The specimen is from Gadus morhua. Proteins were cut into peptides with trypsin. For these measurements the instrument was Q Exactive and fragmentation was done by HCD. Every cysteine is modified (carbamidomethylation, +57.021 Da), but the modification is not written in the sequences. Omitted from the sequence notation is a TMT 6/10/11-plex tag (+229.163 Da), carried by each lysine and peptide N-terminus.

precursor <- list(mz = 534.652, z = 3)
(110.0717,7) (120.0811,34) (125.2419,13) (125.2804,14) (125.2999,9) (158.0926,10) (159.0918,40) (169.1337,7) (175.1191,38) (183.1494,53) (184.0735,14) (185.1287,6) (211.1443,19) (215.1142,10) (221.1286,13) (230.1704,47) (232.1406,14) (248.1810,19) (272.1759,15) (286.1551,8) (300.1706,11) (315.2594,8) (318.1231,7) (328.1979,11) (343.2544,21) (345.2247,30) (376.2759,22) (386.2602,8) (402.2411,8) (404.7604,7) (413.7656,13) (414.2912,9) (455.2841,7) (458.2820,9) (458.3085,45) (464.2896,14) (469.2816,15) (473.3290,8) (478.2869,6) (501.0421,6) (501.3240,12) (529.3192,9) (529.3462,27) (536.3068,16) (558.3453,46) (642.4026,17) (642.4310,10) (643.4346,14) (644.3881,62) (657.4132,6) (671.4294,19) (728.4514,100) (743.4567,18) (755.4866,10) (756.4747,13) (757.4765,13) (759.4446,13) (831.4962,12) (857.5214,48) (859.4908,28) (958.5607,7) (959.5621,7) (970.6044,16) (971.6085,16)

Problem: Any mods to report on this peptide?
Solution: No modifications to list.

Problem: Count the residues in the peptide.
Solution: 13 amino acid residues.

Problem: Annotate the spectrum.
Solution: 175.12 -> y(1), 232.14 -> y(2), 345.22 -> y(3), 458.31 -> y(4), 644.39 -> y(5), 743.46 -> y(6), 343.25 -> b(1), 414.29 -> b(2), 501.32 -> b(3), 558.35 -> b(4), 671.43 -> b(5), 728.45 -> b(6), 859.49 -> b(7), 958.56 -> b(8), 158.09 -> y(1)-17, 215.11 -> y(2)-17, 328.20 -> y(3)-17, 315.26 -> a(1), 473.33 -> a(3), 643.43 -> a(5), 831.50 -> a(7), 272.18 -> internal WI-28, 286.16 -> internal VW, 300.17 -> internal WI, 159.09 -> immonium W, 230.17 -> intact tag, 959.56 -> b(8) iso1

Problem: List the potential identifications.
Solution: LASGLGMVWIIGR
Reliability: 99%
Runners-up: -

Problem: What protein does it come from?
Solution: Glutathione S-transferase 3, mitochondrial (mgst3a, A0A8C5F970), residues 85 to 97.

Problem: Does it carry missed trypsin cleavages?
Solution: None present.